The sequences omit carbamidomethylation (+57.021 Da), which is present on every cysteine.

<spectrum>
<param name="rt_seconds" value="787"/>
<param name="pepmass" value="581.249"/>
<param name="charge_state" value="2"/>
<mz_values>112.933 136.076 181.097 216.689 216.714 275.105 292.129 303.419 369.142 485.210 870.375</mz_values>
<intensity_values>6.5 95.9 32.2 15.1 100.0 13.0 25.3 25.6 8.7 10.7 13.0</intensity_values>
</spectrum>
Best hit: GYADEMQGYK 0.60
Measured neutral mass: 1160.483 Da
Labelled peaks: Imm-Y = 136.076 | b3 = 292.129 | y7 = 870.375

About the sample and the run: Proteins were cut into peptides with trypsin. The peptide ions were fragmented by HCD.